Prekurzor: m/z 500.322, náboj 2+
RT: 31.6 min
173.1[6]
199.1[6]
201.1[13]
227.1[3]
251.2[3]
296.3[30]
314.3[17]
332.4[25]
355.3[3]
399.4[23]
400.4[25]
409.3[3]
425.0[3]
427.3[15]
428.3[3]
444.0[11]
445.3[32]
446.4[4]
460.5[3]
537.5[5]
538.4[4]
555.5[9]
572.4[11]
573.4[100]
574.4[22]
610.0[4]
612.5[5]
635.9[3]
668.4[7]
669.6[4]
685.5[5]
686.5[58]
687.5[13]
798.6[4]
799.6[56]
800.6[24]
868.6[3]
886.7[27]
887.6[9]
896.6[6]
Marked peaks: y4 = 573.4; y5 = 686.5; y6 = 799.6; y3 = 445.3; b3-H2O = 296.3; y7 = 886.7; y2 = 332.4; y6(2+) = 400.4; y6 13C = 800.6; a4 = 399.4; y4 13C = 574.4; b3 = 314.3; b4 or y3-H2O = 427.3; b2 = 201.1; y5 13C = 687.5; y7(2+) = 444.0; b5 = 555.5; y7 13C = 887.6; b6 = 668.4; a2 = 173.1; b5-H2O = 537.5; b7-NH3 = 798.6; b6 13C = 669.6; y3 13C = 446.4; y7-H2O = 868.6; b4-H2O = 409.3
Candidates:
- ISLIQIFR[+10.0083] (99%)
Mods: a heavy SILAC label on R8 | Share of listed intensity explained: 90% | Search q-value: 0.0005 | Protein's organism: Mus musculus | Observed mass: 998.629 Da | Order not fixed by the main ion series: F7-R8

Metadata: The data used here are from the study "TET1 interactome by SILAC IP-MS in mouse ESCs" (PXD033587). Organism: Mus musculus. The protease used was trypsin. The fragmentation method was CID, and the measurements were made on LTQ Orbitrap Velos. Expect fragment mass errors of up to 0.5 m/z.